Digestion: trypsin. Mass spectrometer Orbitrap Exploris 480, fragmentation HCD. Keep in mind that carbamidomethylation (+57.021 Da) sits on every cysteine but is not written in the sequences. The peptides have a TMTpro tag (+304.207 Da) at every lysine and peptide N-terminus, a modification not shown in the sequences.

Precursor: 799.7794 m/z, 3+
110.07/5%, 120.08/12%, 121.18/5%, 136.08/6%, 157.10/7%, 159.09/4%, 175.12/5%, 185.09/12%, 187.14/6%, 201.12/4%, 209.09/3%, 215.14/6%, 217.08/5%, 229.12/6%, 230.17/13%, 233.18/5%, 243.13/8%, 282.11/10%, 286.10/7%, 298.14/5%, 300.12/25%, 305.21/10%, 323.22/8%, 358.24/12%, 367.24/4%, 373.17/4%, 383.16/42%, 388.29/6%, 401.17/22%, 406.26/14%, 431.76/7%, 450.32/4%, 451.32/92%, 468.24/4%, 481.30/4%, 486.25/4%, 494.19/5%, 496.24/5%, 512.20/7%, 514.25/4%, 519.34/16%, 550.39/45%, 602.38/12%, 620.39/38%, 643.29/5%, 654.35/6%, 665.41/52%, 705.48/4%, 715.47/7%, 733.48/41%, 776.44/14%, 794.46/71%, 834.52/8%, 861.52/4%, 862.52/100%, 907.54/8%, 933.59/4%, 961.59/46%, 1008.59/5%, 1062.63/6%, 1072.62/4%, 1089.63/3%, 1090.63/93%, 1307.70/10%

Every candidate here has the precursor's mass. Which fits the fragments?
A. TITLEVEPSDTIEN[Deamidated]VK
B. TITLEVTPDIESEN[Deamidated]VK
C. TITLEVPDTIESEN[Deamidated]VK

TITLEVEPSDTIEN[Deamidated]VK, candidate A. Series b and y, matched ions: 15 for A, 11 for B and 10 for C.

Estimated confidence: firm, 99%
Fragment assignments:
  157.10 int PS-CO
  185.09 int PS
  187.14 int IT-CO
  201.12 int EV-CO
  215.14 int IT
  217.08 int DT
  229.12 int EV
  243.13 int LE
  282.11 int PSD-H2O
  300.12 int PSD
  305.21 cleaved tag
  401.17 int PSDT
  406.26 b1
  451.32 y1
  514.25 int PSDTI
  519.34 b2
  550.39 y2
  602.38 b3-H2O
  620.39 b3
  643.29 int PSDTIE
  654.35 y9 2+
  665.41 y3
  705.48 a4
  715.47 b4-H2O
  733.48 b4
  776.44 y4-H2O
  794.46 y4
  834.52 a5
  862.52 b5
  907.54 y5
  933.59 a6
  961.59 b6
  1008.59 y6
  1062.63 a7
  1072.62 b7-H2O
  1090.63 b7
  1307.70 y9